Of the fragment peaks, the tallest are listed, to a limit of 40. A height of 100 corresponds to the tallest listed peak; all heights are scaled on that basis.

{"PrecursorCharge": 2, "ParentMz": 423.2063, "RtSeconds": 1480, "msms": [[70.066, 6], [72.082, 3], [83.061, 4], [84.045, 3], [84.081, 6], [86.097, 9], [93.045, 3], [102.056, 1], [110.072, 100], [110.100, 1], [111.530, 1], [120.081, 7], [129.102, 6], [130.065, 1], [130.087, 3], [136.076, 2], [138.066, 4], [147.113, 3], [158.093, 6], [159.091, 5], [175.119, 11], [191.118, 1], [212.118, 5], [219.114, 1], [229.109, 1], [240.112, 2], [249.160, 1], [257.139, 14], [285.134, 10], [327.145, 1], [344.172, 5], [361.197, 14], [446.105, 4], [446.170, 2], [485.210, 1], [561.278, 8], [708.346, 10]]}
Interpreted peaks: 147.113 y1, 561.278 y5, 708.346 y6, 285.134 b2, 129.102 y1-H2O, 130.087 y1-NH3, 257.139 a2, 70.066 imm(P), 84.045 imm(E-H2O), 84.081 imm(K-NH3), 102.056 imm(E), 110.072 imm(H), 120.081 imm(F)
Putative peptide: HFETPSK
How sure: fair, 70%
Runners-up: n/a
Neutral mass: 844.398 Da

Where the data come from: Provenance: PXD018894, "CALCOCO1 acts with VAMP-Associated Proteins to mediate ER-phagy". The sample under study is from Homo sapiens. Sample conditions: strain: Flp-In T-REx HEK293; material: cell lysate; genotype: stable expression of EGFP-CALCOCO1; treatment: bait: EGFP-CALCOCO1; extract: GFP immunoprecipitate. Enzymatic digestion was performed using trypsin. The mass spectrometer used was Q Exactive, with HCD as the fragmentation method.